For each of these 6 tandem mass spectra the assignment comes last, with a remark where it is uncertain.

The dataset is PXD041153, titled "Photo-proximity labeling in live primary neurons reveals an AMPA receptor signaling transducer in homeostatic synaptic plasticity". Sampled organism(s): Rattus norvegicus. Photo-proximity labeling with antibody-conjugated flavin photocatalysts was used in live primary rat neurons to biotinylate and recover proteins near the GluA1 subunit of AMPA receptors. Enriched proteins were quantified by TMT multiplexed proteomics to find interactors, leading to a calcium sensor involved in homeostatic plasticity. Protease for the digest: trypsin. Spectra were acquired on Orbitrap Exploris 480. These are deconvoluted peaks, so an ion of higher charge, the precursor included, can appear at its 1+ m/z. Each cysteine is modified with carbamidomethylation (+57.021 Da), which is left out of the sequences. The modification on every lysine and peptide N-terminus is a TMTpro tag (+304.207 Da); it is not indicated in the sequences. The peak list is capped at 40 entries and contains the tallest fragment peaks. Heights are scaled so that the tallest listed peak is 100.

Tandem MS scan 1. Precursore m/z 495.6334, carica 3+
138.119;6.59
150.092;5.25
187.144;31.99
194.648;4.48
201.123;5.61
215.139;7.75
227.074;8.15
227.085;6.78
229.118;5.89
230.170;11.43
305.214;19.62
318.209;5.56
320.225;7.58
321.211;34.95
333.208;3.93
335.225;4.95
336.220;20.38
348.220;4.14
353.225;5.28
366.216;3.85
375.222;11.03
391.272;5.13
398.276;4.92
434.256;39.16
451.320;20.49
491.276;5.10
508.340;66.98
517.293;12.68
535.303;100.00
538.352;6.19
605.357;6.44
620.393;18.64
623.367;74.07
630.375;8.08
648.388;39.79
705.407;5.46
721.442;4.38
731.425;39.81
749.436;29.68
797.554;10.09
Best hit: not identified

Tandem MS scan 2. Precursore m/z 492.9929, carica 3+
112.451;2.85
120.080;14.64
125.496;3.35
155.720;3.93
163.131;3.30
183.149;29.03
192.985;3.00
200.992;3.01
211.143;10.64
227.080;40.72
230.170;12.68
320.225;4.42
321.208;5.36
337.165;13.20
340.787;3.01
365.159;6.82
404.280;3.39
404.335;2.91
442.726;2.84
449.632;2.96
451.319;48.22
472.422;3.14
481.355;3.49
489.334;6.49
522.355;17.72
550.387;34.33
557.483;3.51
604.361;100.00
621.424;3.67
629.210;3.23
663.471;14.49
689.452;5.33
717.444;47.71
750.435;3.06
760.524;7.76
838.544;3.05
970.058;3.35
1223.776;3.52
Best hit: ALDIPLVK
Assignment confidence: 95%
Calculated monoisotopic mass: 1475.9572 Da
Precursor mass error: -0.3 ppm
Taxon: Rattus norvegicus
Order taken from the database: A1-L2
Marked peaks:
ion	m/z
int IP-CO	183.149
int IP	211.143
y1	451.319
b2	489.334
y2	550.387
b3	604.361
y3	663.471
a4	689.452
b4	717.444
y4	760.524

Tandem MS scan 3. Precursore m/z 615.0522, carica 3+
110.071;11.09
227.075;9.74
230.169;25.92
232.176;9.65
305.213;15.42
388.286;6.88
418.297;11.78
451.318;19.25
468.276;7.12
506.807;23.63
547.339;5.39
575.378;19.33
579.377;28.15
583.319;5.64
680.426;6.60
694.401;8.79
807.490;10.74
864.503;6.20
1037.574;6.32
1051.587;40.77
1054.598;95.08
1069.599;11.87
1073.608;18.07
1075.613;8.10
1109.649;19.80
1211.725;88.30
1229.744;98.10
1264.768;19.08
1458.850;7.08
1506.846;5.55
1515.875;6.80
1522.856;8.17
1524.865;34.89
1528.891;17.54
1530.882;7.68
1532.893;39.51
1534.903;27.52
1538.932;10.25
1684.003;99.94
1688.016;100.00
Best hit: not identified

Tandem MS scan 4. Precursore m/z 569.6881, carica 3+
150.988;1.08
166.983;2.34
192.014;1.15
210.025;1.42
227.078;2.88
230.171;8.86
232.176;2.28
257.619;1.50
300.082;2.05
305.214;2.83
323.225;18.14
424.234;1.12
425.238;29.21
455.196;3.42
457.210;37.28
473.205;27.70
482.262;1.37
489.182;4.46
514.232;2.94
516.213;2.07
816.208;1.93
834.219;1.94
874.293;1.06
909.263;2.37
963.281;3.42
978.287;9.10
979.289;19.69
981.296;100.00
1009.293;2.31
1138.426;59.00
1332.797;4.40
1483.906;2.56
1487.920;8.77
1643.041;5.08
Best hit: not identified

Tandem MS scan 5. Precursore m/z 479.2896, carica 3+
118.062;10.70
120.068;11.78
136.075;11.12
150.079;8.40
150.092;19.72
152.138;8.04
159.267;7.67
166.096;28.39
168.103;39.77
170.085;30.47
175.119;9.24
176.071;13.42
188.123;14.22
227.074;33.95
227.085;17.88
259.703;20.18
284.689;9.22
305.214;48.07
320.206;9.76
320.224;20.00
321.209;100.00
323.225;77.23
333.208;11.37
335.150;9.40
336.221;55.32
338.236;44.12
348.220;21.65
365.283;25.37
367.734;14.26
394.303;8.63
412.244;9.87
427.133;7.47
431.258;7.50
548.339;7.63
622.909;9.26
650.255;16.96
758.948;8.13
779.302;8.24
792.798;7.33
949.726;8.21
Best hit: no confident match

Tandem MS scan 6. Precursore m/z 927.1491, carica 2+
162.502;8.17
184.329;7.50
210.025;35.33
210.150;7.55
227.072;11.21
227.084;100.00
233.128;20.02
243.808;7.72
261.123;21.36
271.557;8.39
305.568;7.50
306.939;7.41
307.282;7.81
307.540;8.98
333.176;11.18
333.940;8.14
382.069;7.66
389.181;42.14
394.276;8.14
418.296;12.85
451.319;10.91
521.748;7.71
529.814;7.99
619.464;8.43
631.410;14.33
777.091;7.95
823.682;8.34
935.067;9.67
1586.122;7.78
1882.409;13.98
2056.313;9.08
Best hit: unidentified